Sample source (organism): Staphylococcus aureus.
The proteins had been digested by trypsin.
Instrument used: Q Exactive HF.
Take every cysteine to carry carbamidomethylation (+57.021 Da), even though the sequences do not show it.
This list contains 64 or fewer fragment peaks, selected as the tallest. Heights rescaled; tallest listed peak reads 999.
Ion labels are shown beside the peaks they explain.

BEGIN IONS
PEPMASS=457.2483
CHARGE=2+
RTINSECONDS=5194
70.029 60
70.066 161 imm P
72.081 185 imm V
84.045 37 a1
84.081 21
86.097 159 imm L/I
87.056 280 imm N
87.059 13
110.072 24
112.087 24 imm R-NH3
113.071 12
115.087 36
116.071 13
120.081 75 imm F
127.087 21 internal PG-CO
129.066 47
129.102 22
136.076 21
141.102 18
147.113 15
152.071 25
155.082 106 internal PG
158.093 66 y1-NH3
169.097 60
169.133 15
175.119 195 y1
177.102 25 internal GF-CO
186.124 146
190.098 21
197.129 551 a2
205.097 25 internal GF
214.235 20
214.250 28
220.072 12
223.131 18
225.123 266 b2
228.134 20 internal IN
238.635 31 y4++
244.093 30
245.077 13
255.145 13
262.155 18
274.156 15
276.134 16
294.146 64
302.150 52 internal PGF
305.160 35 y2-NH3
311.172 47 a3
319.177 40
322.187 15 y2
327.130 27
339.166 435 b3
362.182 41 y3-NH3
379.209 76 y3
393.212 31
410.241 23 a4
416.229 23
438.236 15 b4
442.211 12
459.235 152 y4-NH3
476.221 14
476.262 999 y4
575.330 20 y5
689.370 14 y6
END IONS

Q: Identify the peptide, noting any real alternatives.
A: (-17.03)-QINVPGFR (prob. 0.99)

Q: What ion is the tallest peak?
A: At m/z 476.262: y4, corresponding to the last 4 residues (PGFR), charge 1+.

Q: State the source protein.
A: Trigger factor (tig, P66934), residues 38 to 45.